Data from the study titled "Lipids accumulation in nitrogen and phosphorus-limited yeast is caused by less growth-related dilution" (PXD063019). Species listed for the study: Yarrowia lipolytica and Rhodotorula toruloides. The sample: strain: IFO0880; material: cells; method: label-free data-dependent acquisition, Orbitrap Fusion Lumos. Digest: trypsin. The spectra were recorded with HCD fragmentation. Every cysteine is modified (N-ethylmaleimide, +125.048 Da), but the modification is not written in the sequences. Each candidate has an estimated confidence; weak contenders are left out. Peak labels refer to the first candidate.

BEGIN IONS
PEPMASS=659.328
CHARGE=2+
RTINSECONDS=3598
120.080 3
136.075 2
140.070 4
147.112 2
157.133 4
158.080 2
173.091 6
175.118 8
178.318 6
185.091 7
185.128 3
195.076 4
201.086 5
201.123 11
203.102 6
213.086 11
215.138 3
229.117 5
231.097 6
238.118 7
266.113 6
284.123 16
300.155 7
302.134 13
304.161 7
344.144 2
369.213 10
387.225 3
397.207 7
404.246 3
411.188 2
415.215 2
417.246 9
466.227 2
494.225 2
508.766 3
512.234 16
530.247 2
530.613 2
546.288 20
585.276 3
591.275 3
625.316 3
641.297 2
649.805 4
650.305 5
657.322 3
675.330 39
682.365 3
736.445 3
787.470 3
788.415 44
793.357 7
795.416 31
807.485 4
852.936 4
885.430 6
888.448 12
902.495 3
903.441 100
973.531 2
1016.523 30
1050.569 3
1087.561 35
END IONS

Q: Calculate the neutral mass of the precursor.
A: (m/z − 1.00728) × 2 = 1316.641 Da.

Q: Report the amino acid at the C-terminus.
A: R = arginine.

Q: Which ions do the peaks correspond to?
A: 157.133 internal AL-CO, 173.091 internal TA, 175.118 y1, 185.128 internal AL, 201.123 internal LD-CO, 203.102 a2, 213.086 b2-H2O, 229.117 internal LD, 231.097 b2, 284.123 b3-H2O, 300.155 internal ALD, 302.134 b3, 304.161 y2, 387.225 a4, 397.207 b4-H2O, 415.215 b4, 417.246 y3, 508.766 y8^2, 512.234 b5-H2O, 530.247 b5, 546.288 y4, 625.316 b6-H2O, 657.322 y5-H2O, 675.330 y5, 788.415 y6, 885.430 y7-H2O, 903.441 y7, 1016.523 y8, 1087.561 y9

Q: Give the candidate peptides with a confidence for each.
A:
  ETALDLEEIER - almost certain

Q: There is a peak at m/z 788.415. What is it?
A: The annotation at m/z 788.415 is y6, which stands for the last 6 residues (LEEIER), charge 1+.

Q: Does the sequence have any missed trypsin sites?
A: There are none.

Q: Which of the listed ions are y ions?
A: y1, y2, y3, y4, y5, y6, y7, y8 and y9.